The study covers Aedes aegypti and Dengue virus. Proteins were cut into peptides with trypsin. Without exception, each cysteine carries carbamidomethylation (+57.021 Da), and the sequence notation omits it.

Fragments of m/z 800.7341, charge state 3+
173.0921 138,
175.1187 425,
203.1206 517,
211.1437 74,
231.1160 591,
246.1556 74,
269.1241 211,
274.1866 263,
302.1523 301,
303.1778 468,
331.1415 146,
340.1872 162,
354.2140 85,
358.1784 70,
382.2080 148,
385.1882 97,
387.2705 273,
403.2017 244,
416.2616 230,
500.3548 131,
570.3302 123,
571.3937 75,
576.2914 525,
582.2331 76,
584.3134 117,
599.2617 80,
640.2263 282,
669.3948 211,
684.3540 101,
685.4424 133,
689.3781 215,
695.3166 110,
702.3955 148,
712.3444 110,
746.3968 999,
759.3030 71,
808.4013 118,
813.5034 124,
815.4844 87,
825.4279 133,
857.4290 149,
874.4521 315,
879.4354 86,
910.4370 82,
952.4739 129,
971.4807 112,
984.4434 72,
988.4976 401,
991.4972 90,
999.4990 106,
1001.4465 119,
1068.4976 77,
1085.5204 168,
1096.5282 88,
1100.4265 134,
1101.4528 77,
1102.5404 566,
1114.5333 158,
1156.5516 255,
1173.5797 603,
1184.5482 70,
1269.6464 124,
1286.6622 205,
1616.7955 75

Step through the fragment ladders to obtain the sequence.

The precursor appears at m/z 800.7341 with charge 3+; its neutral mass is 2399.180 Da.

In the y series, reading runs from the C-terminus and begins at water plus a proton (19.018):
y1 175.1187: +156.1009 = R
y2 246.1556: +71.0369 = A
y3 303.1778: +57.0222 = G
y4 416.2616: +113.0838 = L/I
y5 576.2914: +160.0298 = C(+57.02)
y6 689.3781: +113.0867 = L/I
y7 746.3968: +57.0187 = G
y8 874.4521: +128.0553 = Q
y9 988.4976: +114.0455 = N
y10 1102.5404: +114.0428 = N
y11 1173.5797: +71.0393 = A
y12 1286.6622: +113.0825 = L/I
y 1616.7955: +330.1333 = a gap of unknown composition
Remaining mass between the last y ion and MH+: 783.39 = a gap of unknown composition

b series | from N-terminus | start H+ (1.007):
b2 231.1160: +230.1087 = possibly E + T, or M + V
b3 302.1523: +71.0363 = A
b4 403.2017: +101.0494 = T
b 1001.4465: +598.2448 = a gap of unknown composition
b 1114.5333: +113.0868 = L/I

Given the precursor mass, the b ion at 403.2017 and the y ion at 1616.7955 break bonds that are 381.20 apart: a gap of unknown composition
Given the precursor mass, the b ion at 1001.4465 and the y ion at 1616.7955 break bonds that are 217.05 apart: possibly C(+57.02) + G

That gives <230.1087>AT<381.20><217.05>LLANNQGLCLGAR; these steps do not settle the rest. I and L are not distinguished.

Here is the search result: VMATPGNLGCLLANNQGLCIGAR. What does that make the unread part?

230.1087 Da is VM, whose residues add up to 230.109.
381.20 Da is PGNL, whose residues add up to 381.201.
217.05 Da is GC[Carbamidomethyl], whose residues add up to 217.052.
Whole peptide: calculated 2399.187 Da, measured 2399.180.

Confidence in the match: 0.99
Assigned peaks: {"173.0921": "internal-AT", "175.1187": "y1", "203.1206": "a2", "231.1160": "b2", "246.1556": "y2", "269.1241": "internal-PGN", "302.1523": "b3", "303.1778": "y3", "331.1415": "internal-LGC", "382.2080": "internal-PGNL", "385.1882": "b4-H2O", "403.2017": "b4", "416.2616": "y4", "576.2914": "y5", "599.2617": "internal-PGNLGC", "689.3781": "y6", "746.3968": "y7", "857.4290": "y8-NH3", "874.4521": "y8", "971.4807": "y9-NH3", "988.4976": "y9", "999.4990": "y19++", "1001.4465": "b10", "1085.5204": "y10-NH3", "1096.5282": "b11-H2O", "1102.5404": "y10", "1114.5333": "b11", "1156.5516": "y11-NH3", "1173.5797": "y11", "1269.6464": "y12-NH3", "1286.6622": "y12", "1616.7955": "y15"}